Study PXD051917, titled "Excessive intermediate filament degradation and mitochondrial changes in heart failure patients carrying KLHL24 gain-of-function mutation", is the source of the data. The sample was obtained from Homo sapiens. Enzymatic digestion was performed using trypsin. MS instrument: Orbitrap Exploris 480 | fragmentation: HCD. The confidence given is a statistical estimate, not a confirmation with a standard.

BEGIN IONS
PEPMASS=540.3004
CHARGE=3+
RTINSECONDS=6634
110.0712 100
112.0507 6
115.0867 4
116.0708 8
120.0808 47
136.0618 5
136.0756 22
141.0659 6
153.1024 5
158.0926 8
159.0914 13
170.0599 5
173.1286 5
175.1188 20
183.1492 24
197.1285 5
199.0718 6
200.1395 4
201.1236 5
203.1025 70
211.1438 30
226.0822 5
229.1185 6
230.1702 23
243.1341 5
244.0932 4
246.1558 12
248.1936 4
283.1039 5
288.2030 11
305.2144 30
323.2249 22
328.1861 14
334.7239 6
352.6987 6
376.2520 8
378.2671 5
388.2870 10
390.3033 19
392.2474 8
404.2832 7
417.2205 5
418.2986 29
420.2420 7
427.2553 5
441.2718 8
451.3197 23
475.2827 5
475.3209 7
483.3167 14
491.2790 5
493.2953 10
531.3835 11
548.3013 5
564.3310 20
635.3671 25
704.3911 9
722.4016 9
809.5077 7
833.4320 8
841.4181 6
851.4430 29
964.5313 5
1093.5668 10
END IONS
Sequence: (tmtpro)-STAASELEPLLPS
Confidence: confident, 99%
Theoretical neutral mass: 1617.8786 Da; Error: +0.5 ppm; Intensity explained: 27%; Bond coverage: 9 of 12; Taxon: Homo sapiens; Measured neutral mass: 1617.879 Da; Residues the ladder does not order: P9-L11, P12-S13
Ions assigned:
- 203.1025: y_2
- 305.2144: tag ion
- 851.4430: b_6
- 635.3671: b_4
- 564.3310: b_3
- 1093.5668: b_8
- 493.2953: b_2
- 704.3911: b_5-H2O
- 722.4016: b_5
- 392.2474: b_1
- 833.4320: b_6-H2O
- 964.5313: b_7
- 475.2827: b_2-H2O